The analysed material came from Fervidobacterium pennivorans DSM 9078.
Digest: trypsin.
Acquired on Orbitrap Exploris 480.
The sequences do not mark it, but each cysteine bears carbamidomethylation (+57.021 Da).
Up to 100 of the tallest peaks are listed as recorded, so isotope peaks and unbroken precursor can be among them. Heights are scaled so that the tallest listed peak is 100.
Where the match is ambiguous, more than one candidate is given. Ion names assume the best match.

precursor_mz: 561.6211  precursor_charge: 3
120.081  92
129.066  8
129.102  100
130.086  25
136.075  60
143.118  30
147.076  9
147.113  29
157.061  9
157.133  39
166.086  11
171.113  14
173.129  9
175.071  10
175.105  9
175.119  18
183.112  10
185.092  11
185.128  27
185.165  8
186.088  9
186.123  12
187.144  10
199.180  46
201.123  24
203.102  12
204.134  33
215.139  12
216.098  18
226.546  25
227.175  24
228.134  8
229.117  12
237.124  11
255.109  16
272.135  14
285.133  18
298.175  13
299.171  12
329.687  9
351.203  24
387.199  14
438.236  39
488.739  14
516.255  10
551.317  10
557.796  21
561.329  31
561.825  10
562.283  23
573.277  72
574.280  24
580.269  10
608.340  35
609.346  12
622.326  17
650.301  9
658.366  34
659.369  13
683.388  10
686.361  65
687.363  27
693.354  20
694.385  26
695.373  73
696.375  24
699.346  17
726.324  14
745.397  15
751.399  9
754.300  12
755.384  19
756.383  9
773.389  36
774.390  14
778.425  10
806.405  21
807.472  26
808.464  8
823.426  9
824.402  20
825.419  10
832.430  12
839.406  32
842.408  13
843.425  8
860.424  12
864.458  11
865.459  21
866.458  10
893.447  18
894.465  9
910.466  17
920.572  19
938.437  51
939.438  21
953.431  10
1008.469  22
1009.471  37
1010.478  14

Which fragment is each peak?
147.113: y1+ +K
204.134: y2+ +G
351.203: y3+ +F
438.236: y4+ +S
551.317: y5+ +L
608.340: y6+ +G
695.373: y7+ +S
823.426: y8+ +Q
910.466: y9+ +S
272.135: b2+ +DR
516.255: b4+ +PF
573.277: b5+ +G
686.361: b6+ +L
773.389: b7+ +S
387.199: b7++
860.424: b8+ +S
129.102: y1-H2O+
130.086: y1-NH3+
186.123: y2-H2O+
806.405: y8-NH3+
255.109: b2-NH3+
755.384: b7-H2O+
842.408: b8-H2O+
658.366: a6+
745.397: a7+
832.430: a8+
120.081: Imm-F
574.280: b5+ 13C
609.346: y6+ 13C
659.369: a6+ 13C
687.363: b6+ 13C
696.375: y7+ 13C
756.383: b7-H2O+ 13C
774.390: b7+ 13C

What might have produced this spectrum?
DRPFGLSSQSGLSFGK (near certain)

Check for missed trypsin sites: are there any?
No, none.

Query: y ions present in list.
y1, y2, y3, y4, y5, y6, y7, y8 and y9.

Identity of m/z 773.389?
The signal at m/z 773.389 is annotated b7+: the first 7 residues (DRPFGLS), charge 1+.

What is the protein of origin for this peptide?
Hydrogenase, Fe-only (Ferpe_0862, H9UBT3), residues 396 to 411.